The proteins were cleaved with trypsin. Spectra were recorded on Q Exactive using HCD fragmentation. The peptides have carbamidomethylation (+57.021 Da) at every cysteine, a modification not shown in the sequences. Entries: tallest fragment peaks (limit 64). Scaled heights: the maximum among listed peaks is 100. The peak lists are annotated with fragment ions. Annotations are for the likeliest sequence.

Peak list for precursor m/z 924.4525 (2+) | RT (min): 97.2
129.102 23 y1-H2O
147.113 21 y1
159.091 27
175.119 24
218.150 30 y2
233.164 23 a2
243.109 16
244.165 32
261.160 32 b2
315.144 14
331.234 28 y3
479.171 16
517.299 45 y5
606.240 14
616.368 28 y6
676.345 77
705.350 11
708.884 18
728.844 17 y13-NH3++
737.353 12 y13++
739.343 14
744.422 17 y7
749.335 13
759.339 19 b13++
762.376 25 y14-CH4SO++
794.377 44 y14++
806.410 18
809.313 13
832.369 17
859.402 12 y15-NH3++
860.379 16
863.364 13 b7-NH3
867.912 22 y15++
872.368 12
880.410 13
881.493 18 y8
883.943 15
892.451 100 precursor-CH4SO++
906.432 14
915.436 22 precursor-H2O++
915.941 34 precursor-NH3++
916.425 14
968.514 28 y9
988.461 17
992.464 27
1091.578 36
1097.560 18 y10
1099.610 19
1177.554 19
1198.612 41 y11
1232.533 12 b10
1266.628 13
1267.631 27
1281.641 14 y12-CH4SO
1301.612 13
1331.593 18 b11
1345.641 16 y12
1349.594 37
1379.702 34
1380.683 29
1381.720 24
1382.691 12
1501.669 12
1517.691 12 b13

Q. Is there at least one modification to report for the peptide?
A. Yes, it is modified: oxidation on M5.

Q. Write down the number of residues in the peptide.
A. A total of 16 residues.

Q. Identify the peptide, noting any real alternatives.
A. IFNQM(ox)TESHQVGELAK
Posterior probability: 99%

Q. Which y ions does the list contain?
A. y1, y2, y3, y5, y6, y7, y8, y9, y10, y11, y12, y13, y14 and y15.

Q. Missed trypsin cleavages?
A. No, none.